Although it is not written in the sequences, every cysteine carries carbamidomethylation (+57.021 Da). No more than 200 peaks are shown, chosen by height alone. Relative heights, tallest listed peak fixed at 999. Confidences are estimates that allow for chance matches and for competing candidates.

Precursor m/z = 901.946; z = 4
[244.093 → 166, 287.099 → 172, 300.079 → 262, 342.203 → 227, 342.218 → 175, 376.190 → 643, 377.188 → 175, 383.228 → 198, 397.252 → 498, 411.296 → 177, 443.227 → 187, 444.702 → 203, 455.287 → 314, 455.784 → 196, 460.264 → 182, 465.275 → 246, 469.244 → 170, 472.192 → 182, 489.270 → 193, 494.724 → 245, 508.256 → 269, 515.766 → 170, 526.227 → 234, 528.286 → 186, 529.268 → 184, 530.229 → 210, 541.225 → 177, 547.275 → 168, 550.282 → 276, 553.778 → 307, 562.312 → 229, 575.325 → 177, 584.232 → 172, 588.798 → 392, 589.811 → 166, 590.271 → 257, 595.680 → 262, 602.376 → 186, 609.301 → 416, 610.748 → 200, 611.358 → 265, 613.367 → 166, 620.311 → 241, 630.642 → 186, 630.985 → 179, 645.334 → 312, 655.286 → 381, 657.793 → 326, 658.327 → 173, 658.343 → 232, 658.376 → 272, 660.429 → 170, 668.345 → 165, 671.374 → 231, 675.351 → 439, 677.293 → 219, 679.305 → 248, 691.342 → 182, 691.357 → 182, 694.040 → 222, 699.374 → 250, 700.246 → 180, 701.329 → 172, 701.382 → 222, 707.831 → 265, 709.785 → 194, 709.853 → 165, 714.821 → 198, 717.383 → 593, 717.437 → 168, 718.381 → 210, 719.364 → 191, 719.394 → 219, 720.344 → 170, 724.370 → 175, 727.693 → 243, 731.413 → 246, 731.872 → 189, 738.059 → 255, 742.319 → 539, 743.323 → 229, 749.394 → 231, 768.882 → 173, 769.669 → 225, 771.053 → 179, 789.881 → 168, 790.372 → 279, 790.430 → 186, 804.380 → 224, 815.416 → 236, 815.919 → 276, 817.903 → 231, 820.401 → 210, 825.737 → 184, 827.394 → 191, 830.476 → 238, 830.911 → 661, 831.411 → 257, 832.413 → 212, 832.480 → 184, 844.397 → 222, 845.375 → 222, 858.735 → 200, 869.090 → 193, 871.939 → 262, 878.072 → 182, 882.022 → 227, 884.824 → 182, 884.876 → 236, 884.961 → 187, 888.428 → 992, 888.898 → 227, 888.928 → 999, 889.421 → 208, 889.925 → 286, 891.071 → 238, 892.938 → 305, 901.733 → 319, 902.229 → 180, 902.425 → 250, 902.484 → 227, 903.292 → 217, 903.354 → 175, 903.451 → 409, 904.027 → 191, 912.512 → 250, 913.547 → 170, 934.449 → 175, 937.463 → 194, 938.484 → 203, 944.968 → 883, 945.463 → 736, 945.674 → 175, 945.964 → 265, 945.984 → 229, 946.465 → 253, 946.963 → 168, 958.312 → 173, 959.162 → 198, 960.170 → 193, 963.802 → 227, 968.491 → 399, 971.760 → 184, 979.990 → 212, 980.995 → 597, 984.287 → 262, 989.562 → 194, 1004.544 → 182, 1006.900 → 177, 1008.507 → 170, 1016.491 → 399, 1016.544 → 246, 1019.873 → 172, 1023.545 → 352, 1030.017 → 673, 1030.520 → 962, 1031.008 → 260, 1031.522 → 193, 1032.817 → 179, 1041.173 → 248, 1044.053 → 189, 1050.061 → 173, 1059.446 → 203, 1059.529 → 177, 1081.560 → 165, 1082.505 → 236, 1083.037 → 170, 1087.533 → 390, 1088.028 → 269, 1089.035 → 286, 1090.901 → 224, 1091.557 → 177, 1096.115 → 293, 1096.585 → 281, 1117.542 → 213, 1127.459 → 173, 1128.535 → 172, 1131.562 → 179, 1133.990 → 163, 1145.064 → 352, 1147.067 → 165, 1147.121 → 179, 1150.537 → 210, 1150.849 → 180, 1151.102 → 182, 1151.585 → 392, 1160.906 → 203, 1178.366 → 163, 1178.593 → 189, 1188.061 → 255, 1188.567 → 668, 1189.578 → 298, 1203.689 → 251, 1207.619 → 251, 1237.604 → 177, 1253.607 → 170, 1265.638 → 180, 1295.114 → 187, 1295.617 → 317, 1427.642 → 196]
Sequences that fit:
  LDIIFDLWDVSNDGLLDQNELAHLISAMYDR - 99%
Modified residues: none
Formula: C161H246N40O52S
Calculated monoisotopic mass: 3603.7555 Da
Backbone bonds with an ion: 18 of 30
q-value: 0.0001
Neutral mass: 3603.755 Da
Annotation: 287.099 (NDG internal) | 342.203 (b3) | 376.190 (IFD internal) | 455.287 (b4) | 489.270 (DIIF internal) | 530.229 (DLWD internal) | 588.798 (y10^2) | 645.334 (y11^2) | 655.286 (y5) | 699.374 (b6-H2O) | 709.853 (y12^2) | 717.383 (b6) | 718.381 (b6+i) | 742.319 (y6) | 743.323 (y6+i) | 830.476 (b7) | 830.911 (y14^2) | 831.411 (y14^2+i) | 888.428 (y15^2) | 888.928 (y15^2+i) | 944.968 (y16^2) | 945.463 (y16^2+i) | 945.964 (y16^2+2i) | 946.465 (y16^2+3i) | 968.491 (y8) | 1016.544 (b8) | 1030.017 (y18^2) | 1030.520 (y18^2+i) | 1087.533 (y19^2) | 1088.028 (y19^2+i) | 1131.562 (b9) | 1188.061 (y21^2) | 1188.567 (y21^2+i) | 1237.604 (y22^2) | 1295.114 (y23^2) | 1295.617 (y23^2+i)

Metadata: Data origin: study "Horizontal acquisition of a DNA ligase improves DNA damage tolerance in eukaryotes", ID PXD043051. This one is from Adineta vaga. Recorded for this sample: material: whole animal soluble protein extract. The proteins were cleaved with trypsin. Mass spectrometer used: timsTOF Pro.